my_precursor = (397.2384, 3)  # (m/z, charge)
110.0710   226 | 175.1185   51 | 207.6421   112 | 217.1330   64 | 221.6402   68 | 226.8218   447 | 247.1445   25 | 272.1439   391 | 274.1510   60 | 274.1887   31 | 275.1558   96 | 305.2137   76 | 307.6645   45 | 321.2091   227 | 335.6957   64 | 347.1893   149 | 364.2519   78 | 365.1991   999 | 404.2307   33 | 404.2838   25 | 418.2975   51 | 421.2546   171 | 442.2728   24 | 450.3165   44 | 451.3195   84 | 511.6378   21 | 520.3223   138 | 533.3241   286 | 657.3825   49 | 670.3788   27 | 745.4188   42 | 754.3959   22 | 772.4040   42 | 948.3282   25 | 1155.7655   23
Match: [TMTpro]-LDHVFVR [firm]
PTMs: a TMTpro tag on the N-terminus | Elemental formula: C49[13C]7H89N13[15N]2O13 | Calculated monoisotopic mass: 1188.6940 Da | Precursor error: -0.5 ppm | Share of listed intensity explained: 29% | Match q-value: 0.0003 | Order not shown by the fragments: none
Identified fragments:
- 110.0710: immonium H
- 175.1185: y1
- 274.1887: y2
- 305.2137: tag ion
- 335.6957: b3 2+
- 404.2307: y3-NH3
- 418.2975: b1
- 421.2546: y3
- 520.3223: y4
- 533.3241: b2
- 657.3825: y5
- 670.3788: b3
- 754.3959: y6-H2O
- 772.4040: y6

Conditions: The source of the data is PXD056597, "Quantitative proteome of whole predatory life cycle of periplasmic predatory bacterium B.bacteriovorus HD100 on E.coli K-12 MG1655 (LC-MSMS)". Organism(s): Bdellovibrio bacteriovorus HD100. Conditions of this sample: strain: HD100 and K-12 MG1655; material: cell pellet; genotype: wild type; medium: Ca/HEPES buffer. Proteolysis: trypsin. Data acquired on Orbitrap Fusion Lumos.